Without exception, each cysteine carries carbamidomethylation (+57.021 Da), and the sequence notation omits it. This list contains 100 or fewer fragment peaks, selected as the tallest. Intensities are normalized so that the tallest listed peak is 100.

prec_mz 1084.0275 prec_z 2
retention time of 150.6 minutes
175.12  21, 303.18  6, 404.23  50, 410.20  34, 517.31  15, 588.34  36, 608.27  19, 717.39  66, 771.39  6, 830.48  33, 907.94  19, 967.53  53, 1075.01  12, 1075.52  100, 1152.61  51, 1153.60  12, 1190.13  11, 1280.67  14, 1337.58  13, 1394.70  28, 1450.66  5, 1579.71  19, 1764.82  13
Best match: (-17.03)-QLQGSEFNQGQHIEALTQR, 50%; else (-17.03)-QLQGSEFNQGQHLEALTQR, 50%
Leucine and isoleucine cannot be told apart here.
Ion assignments (best match):
  175.12 y1
  303.18 y2
  404.23 y3
  410.20 b4
  517.31 y4
  588.34 y5
  608.27 b6-H2O
  717.39 y6
  771.39 y13²⁺
  830.48 y7
  907.94 y16²⁺
  967.53 y8
  1075.01 parent-H2O²⁺
  1075.52 parent-NH3²⁺
  1152.61 y10
  1280.67 y11
  1337.58 b12
  1394.70 y12
  1450.66 b13
  1579.71 b14

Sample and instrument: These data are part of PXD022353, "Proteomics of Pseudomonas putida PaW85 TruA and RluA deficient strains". The biological source of the sample is Pseudomonas putida KT2440. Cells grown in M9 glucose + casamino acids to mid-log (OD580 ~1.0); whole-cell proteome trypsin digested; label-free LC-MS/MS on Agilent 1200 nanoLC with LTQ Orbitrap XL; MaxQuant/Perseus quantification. Digested with trypsin. Measured on LTQ Orbitrap XL.